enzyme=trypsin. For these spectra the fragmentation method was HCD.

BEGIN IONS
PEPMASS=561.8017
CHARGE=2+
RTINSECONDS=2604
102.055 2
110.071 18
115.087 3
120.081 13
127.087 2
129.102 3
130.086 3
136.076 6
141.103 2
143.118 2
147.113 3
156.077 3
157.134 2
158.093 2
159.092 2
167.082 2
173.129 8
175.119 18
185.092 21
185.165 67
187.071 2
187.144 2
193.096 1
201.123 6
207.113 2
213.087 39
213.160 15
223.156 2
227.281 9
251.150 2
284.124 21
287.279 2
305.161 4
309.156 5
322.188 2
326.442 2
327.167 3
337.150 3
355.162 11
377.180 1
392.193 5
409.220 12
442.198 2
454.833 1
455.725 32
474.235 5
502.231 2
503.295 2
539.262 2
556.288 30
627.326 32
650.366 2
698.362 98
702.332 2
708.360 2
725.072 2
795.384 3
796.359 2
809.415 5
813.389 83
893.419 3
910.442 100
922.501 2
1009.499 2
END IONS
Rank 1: IVPDAAFSFR (65%); or LVPDAAFSFR (35%)
Mass alone cannot separate the I and L versions.
Assigned peaks (top candidate): 910.442: y(8); 698.362: y(6); 813.389: y(7); 185.165: a(2); 213.087: int. PD; 455.725: y(8)^2; 627.326: y(5); 556.288: y(4); 185.092: int. PD-CO; 284.124: int. PDA; 175.119: y(1); 213.160: b(2); 120.081: imm(F); 409.220: y(3); 355.162: int. PDAA; 392.193: y(3)-NH3; 305.161: y(2)-NH3; 893.419: y(8)-NH3; 795.384: y(7)-H2O; 158.093: y(1)-NH3; 539.262: y(4)-NH3; 322.188: y(2); 796.359: y(7)-NH3; 502.231: int. PDAAF; 187.071: int. DA; 377.180: int. AAFS